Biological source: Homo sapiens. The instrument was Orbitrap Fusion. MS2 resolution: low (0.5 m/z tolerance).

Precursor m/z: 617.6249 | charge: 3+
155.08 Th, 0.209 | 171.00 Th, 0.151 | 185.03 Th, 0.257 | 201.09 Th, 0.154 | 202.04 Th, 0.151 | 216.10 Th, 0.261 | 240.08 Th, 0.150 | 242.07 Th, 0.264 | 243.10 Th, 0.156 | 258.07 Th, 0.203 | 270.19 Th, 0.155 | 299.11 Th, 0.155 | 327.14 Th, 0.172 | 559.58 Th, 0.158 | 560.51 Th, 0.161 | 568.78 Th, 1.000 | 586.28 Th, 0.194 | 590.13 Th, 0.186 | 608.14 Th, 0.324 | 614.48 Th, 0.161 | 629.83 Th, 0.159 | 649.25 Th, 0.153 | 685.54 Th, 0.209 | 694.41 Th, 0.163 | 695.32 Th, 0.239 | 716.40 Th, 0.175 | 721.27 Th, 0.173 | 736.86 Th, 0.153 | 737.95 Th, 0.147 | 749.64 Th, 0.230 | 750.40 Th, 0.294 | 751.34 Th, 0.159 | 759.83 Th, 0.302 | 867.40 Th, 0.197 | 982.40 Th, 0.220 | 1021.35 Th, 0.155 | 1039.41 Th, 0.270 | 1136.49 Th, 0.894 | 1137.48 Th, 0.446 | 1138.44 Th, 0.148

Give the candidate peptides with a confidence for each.
AGLESGAEPGDGDSDTTK[Label:13C(6)15N(2)]K[Label:13C(6)15N(2)]
Estimated probability: 0.99

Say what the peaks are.
* 155.08 = y1
* 608.14 = y5
* 695.32 = y6
* 867.40 = y8
* 982.40 = y9
* 1039.41 = y10
* 1136.49 = y11
* 568.78 = y11²⁺
* 242.07 = b3
* 258.07 = b6²⁺
* 586.28 = b7
* 721.27 = b16-H2O²⁺
* 1137.48 = y11+i

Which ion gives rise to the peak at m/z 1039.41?
The signal at m/z 1039.41 is annotated y10: the last 10 residues (GDGDSDTTKK), charge 1+.

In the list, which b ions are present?
b3, b6 and b7.

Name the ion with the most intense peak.
The peak at m/z 568.78 is assigned to y11²⁺, which represents the last 11 residues (PGDGDSDTTKK), charge 2+.